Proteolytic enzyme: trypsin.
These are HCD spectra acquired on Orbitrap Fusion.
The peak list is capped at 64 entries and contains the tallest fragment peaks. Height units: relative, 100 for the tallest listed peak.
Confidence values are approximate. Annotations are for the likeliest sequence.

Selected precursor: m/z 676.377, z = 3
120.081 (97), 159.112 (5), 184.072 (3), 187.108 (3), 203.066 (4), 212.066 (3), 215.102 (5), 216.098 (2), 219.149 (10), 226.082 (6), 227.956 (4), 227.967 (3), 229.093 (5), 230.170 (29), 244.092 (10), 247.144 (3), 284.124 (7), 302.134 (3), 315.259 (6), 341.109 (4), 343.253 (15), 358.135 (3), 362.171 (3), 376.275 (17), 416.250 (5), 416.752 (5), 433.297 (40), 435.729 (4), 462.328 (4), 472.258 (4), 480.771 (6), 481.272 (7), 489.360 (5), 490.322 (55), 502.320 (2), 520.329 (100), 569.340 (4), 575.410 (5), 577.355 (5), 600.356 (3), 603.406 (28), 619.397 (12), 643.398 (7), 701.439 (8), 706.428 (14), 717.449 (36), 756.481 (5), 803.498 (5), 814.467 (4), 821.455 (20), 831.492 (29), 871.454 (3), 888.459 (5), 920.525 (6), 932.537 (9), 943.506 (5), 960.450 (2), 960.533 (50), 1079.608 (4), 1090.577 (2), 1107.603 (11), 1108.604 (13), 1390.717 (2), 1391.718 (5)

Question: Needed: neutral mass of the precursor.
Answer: That works out to 2026.109 Da: (m/z − 1.00728) × 3.

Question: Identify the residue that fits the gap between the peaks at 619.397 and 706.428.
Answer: The spacing comes out at 87.031. That corresponds to serine (S), residue mass 87.032.

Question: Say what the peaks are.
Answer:
376.275	y1
433.297	y2
520.329	y3
619.397	y4
706.428	y5
821.455	y6
920.525	y7
343.253	b1
490.322	b2
603.406	b3
717.449	b4
831.492	b5
960.533	b6
1107.603	b7
502.320	y3-H2O
814.467	b5-NH3
943.506	b6-NH3
1090.577	b7-NH3
1390.717	b10-H2O
315.259	a1
462.328	a2
575.410	a3
803.498	a5
932.537	a6
1079.608	a7
159.112	SV-CO internal
187.108	SV internal
203.066	DS internal
215.102	VD internal
216.098	NE-CO internal
219.149	FV-CO internal
226.082	NE-H2O internal
229.093	NN internal
244.092	NE internal
247.144	FV internal
284.124	VDS-H2O internal
302.134	VDS internal
358.135	NNE internal
362.171	FVD internal
120.081	immonium F
230.170	tag ion
1108.604	b7 isotope

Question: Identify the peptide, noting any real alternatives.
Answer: {"[+229.1629]-LFINNEFVDSVSGK[+229.1629]": "near certain, 99%"}